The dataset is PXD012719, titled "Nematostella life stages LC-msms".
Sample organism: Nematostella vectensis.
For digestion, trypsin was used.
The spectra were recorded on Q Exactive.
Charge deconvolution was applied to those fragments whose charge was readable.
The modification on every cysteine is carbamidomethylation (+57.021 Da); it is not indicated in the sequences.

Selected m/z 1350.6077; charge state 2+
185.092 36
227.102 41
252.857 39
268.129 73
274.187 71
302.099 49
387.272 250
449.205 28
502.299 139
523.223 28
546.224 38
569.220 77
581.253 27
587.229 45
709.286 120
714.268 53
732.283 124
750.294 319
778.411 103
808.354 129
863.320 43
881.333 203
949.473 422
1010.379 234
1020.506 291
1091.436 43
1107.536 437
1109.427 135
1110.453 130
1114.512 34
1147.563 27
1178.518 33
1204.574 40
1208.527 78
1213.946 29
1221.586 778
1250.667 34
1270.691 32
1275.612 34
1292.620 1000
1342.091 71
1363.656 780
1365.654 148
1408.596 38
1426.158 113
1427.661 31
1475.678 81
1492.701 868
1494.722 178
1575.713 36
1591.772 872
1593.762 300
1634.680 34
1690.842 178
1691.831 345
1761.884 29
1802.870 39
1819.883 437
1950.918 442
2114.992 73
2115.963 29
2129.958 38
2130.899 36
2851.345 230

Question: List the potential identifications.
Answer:
1) ADDPSTYMEVVEAANSAGNFEDLVR (prob. 99%)

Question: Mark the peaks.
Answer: y12+ at 1292.62 | y15+ at 1591.77 | y14+ at 1492.70 | y13+ at 1363.66 | y11+ at 1221.59 | y18+ at 1950.92 | y17+ at 1819.88 | y10+ at 1107.54 | y8+ at 949.47 | y16+ 13C at 1691.83 | b7+ at 750.29 | y9+ at 1020.51 | y3+ at 387.27 | b9+ at 1010.38 | b8+ at 881.33 | y16+ at 1690.84 | y4+ at 502.30 | b7-H2O+ at 732.28 | int. PSTYME at 709.29 | y6+ at 778.41 | y14-NH3+ at 1475.68 | b11+ at 1208.53 | b6-H2O+ at 569.22 | y2+ at 274.19 | parent-NH3++ at 1342.09 | b3+ at 302.10 | b6+ at 587.23 | b10-H2O+ at 1091.44 | b8-H2O+ at 863.32 | y17-NH3+ at 1802.87 | b13+ at 1408.60 | int. PS at 185.09 | int. PSTY at 449.21 | int. YMEV at 523.22

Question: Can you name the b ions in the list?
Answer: b3, b6, b7, b8, b9, b11 and b13.

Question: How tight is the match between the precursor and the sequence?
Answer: Error in ppm: -0.5 (calculated m/z 1350.6083).

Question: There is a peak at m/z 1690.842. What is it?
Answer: The ion at m/z 1690.842 is y16+, corresponding to the last 16 residues (VVEAANSAGNFEDLVR), charge 1+.

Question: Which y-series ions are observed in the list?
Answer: y2, y3, y4, y6, y8, y9, y10, y11, y12, y13, y14, y15, y16, y17 and y18.